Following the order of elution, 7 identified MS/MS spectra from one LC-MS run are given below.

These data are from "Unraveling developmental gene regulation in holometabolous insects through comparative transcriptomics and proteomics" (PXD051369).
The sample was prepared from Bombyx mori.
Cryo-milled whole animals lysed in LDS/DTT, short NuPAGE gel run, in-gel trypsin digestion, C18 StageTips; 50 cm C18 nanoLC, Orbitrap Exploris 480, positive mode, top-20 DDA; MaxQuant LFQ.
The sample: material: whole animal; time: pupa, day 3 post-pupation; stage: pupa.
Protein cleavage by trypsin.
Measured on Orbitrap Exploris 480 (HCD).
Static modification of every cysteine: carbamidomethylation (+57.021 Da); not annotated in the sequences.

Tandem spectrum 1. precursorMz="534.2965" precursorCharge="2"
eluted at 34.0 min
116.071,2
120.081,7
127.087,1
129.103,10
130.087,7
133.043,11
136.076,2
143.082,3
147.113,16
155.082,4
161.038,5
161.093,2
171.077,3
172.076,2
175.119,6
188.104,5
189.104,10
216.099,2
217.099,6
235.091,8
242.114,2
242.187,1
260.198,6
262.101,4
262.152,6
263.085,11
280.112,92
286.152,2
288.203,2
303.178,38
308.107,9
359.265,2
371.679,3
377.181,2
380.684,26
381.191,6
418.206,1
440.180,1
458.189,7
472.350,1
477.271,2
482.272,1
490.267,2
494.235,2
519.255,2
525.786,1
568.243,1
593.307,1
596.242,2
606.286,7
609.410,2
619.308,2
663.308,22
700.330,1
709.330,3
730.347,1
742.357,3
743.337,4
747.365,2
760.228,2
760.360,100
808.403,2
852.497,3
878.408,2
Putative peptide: NTDQHIVIK
Certainty: 0.90
Modified residues: none; Precursor error: +1.3 ppm; Share of listed intensity explained: 13%; Bond coverage: 7 of 8; Source protein: MD-2-related lipid-recognition protein 1 (732993, Q1HPS1); Observed mass: 1066.578 Da
Interpreted peaks: 147.113 y1, 260.198 y2, 359.265 y3, 472.350 y4, 609.410 y5, 852.497 y7, 477.271 y8^2, 216.099 b2, 596.242 b5, 709.330 b6, 808.403 b7, 129.103 y1-H2O, 130.087 y1-NH3, 242.187 y2-H2O, 188.104 a2, 525.786 prec-NH3^2
Looks chimeric with: CFPGSTDQR (2+, m/z 534.23): 175.119 y1, 303.178 y2, 308.107 b2, 418.206 y3, 519.255 y4, 606.286 y5, 663.308 y6, 760.360 y7

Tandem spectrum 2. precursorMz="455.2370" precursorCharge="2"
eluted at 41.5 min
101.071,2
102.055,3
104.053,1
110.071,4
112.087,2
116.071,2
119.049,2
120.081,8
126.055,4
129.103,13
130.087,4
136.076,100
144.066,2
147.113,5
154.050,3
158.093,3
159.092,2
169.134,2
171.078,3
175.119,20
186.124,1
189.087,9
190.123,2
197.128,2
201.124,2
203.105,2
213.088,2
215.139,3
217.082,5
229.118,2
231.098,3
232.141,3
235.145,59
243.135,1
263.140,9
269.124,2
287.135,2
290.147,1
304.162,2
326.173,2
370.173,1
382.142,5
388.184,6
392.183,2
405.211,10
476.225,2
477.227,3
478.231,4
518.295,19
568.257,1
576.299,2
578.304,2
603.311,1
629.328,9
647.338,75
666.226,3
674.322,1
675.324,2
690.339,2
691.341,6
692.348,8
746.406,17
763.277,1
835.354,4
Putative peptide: YVEITER
Certainty: 0.99
Modified residues: none; Precursor error: -1.0 ppm; Share of listed intensity explained: 73%; Bond coverage: 6 of 6; Observed mass: 908.459 Da
Interpreted peaks: 175.119 y1, 304.162 y2, 405.211 y3, 518.295 y4, 647.338 y5, 746.406 y6, 263.140 b2, 392.183 b3, 158.093 y1-NH3, 287.135 y2-NH3, 388.184 y3-NH3, 629.328 y5-H2O, 235.145 a2, 197.128 int. IT-H2O, 201.124 int. VE-CO, 203.105 int. TE-CO, 213.088 int. TE-H2O, 215.139 int. IT, 229.118 int. VE, 231.098 int. TE, 243.135 int. EI, 102.055 imm E, 112.087 imm R-NH3, 136.076 imm Y

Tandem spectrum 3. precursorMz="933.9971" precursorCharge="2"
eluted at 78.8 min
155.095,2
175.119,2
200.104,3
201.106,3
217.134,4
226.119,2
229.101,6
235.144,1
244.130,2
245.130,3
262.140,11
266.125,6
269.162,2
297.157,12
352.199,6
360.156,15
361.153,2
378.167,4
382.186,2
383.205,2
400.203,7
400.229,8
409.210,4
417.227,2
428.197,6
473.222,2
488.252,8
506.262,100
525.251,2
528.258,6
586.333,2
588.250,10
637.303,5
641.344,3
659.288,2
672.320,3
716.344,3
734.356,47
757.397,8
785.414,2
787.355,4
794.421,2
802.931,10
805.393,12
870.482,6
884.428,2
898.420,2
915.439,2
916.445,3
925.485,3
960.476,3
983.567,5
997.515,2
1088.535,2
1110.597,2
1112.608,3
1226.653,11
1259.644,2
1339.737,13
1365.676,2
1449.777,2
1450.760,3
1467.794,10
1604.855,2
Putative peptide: YVHQLNELLGNSVPAGR
Certainty: 0.99
Modified residues: none; Precursor error: +2.6 ppm; Share of listed intensity explained: 27%; Bond coverage: 11 of 16; Source protein: Alanine--glyoxylate aminotransferase 2, mitochondrial (A0A8R1WNA8); Observed mass: 1865.980 Da
Interpreted peaks: 175.119 y1, 400.229 y4, 586.333 y6, 757.397 y8, 870.482 y9, 983.567 y10, 1112.608 y11, 1226.653 y12, 1339.737 y13, 1467.794 y14, 1604.855 y15, 802.931 y15^2, 400.203 b3, 528.258 b4, 641.344 b5, 884.428 b7, 997.515 b8, 1110.597 b9, 383.205 y4-NH3, 794.421 y15-NH3^2, 245.130 b2-H2O, 382.186 b3-H2O, 235.144 a2, 925.485 prec-NH3^2, 226.119 int. PAG

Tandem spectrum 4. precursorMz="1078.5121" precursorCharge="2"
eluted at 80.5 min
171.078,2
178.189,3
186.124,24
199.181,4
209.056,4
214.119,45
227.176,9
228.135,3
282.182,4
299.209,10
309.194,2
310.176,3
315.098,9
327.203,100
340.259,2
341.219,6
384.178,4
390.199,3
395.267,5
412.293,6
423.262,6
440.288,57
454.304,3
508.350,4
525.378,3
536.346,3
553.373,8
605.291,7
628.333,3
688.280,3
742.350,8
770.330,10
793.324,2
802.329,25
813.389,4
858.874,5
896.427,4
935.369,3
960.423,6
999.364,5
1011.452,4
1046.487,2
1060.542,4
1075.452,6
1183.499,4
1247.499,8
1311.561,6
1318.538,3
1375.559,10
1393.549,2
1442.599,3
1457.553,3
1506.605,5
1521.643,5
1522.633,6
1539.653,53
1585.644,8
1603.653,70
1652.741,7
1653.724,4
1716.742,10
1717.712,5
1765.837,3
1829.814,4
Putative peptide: NVLLLPMGAGDDM[Oxidation]AHSQNEK
Certainty: 0.99
Modified residues: oxidation on M13; Precursor error: +2.7 ppm; Share of listed intensity explained: 86%; Bond coverage: 14 of 19; Source protein: Peptidase M20 dimerisation domain-containing protein (A0A8R2APB7); Observed mass: 2155.010 Da
Interpreted peaks: 390.199 y3, 605.291 y5, 742.350 y6, 813.389 y7, 960.423 y8, 1075.452 y9, 1247.499 y11, 1318.538 y12, 1375.559 y13, 688.280 y13^2, 1506.605 y14, 1603.653 y15, 802.329 y15^2, 1716.742 y16, 858.874 y16^2, 1829.814 y17, 214.119 b2, 327.203 b3, 440.288 b4, 553.373 b5, 896.427 y8-CH4SO, 1011.452 y9-CH4SO, 1183.499 y11-CH4SO, 1311.561 y13-CH4SO, 1442.599 y14-CH4SO, 1539.653 y15-CH4SO, 1585.644 y15-H2O, 770.330 y15-CH4SO^2, 793.324 y15-H2O^2, 1652.741 y16-CH4SO, 309.194 b3-H2O, 310.176 b3-NH3, 423.262 b4-NH3, 536.346 b5-NH3, 186.124 a2, 299.209 a3, 412.293 a4, 525.378 a5, 199.181 int. LL-CO, 227.176 int. LL, 340.259 int. LLL

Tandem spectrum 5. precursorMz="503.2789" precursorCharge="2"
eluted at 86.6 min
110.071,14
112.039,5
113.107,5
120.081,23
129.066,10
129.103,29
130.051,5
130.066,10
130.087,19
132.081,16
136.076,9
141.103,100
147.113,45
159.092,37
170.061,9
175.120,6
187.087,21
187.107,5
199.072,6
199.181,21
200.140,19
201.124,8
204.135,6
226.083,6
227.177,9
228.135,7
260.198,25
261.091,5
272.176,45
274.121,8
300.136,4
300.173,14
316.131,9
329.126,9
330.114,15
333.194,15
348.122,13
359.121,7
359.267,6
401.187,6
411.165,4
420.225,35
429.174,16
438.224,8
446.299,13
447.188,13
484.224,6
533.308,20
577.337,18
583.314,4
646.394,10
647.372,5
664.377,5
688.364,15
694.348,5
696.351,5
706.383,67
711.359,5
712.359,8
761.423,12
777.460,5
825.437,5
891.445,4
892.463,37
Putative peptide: LWEMSVIK
Certainty: 0.90
Modified residues: none; Precursor error: +6.7 ppm; Share of listed intensity explained: 41%; Bond coverage: 7 of 7; Source protein: RRM domain-containing protein (A0A8R2ANX3); Observed mass: 1004.543 Da
Interpreted peaks: 147.113 y1, 260.198 y2, 359.267 y3, 446.299 y4, 577.337 y5, 706.383 y6, 892.463 y7, 300.173 b2, 129.103 y1-H2O, 130.087 y1-NH3, 438.224 y7-NH3^2, 272.176 a2, 330.114 int. EMS-H2O, 348.122 int. EMS, 159.092 imm W

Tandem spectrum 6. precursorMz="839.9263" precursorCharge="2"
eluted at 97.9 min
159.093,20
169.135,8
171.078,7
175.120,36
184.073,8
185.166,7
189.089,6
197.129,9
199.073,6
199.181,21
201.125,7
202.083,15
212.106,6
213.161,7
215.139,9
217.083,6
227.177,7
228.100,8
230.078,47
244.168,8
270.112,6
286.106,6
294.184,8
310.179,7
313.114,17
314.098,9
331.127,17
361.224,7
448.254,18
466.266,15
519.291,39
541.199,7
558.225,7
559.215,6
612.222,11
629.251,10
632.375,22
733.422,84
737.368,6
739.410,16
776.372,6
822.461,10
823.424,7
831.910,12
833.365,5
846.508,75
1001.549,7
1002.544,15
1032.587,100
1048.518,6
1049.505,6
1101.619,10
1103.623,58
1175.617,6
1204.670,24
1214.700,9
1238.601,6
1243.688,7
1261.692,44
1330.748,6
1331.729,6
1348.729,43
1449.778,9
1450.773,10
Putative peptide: NDTSGTAWITIASSVR
Certainty: 0.99
Modified residues: none; Precursor error: +3.5 ppm; Share of listed intensity explained: 72%; Bond coverage: 13 of 15; Observed mass: 1677.838 Da
Interpreted peaks: 175.120 y1, 361.224 y3, 448.254 y4, 519.291 y5, 632.375 y6, 733.422 y7, 846.508 y8, 1032.587 y9, 1103.623 y10, 1204.670 y11, 1261.692 y12, 1348.729 y13, 1449.778 y14, 230.078 b2, 331.127 b3, 1243.688 y12-H2O, 313.114 b3-H2O, 314.098 b3-NH3, 629.251 b7-H2O, 202.083 a2, 171.078 int. TS-H2O, 189.089 int. TS, 197.129 int. IT-H2O, 199.073 int. DT-H2O, 215.139 int. IT, 217.083 int. DT, 159.093 imm W, 1450.773 y14 iso1

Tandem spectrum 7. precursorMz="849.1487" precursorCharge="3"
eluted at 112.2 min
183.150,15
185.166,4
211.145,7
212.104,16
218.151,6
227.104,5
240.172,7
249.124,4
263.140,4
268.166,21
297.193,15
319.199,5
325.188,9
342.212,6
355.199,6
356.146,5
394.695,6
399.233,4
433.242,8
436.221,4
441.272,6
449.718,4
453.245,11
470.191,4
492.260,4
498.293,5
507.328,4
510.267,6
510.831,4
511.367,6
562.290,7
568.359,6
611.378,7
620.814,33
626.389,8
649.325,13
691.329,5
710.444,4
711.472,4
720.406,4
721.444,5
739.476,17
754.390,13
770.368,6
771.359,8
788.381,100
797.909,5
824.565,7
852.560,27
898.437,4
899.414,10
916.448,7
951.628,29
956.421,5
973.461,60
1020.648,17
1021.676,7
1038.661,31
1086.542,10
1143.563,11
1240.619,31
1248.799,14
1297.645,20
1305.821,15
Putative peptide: KLGIVDLLVSPLGPGLGQPEENTAK
Certainty: 0.99
Modified residues: none; Precursor error: +3.1 ppm; Share of listed intensity explained: 87%; Bond coverage: 19 of 24; Source protein: Trifunctional enzyme subunit alpha, mitochondrial (692820, Q2F686); Observed mass: 2544.424 Da
Interpreted peaks: 218.151 y2, 319.199 y3, 433.242 y4, 562.290 y5, 691.329 y6, 788.381 y7, 394.695 y7^2, 916.448 y8, 973.461 y9, 1086.542 y10, 1143.563 y11, 1240.619 y12, 620.814 y12^2, 1297.645 y13, 649.325 y13^2, 754.390 y15^2, 797.909 y16^2, 511.367 b5, 626.389 b6, 739.476 b7, 852.560 b8, 951.628 b9, 1038.661 b10, 568.359 b11^2, 1248.799 b12, 1305.821 b13, 770.368 y7-H2O, 771.359 y7-NH3, 898.437 y8-H2O, 899.414 y8-NH3, 449.718 y8-H2O^2, 1020.648 b10-H2O, 510.831 b10-H2O^2, 721.444 b15-H2O^2, 824.565 a8, 183.150 int. PL-CO, 211.145 int. PL, 212.104 int. GPG, 227.104 int. PE, 268.166 int. PLG, 325.188 int. LGPG, 355.199 int. SPLG, 356.146 int. PEE, 441.272 int. IVDL, 453.245 int. PGLGQ, 470.191 int. PEEN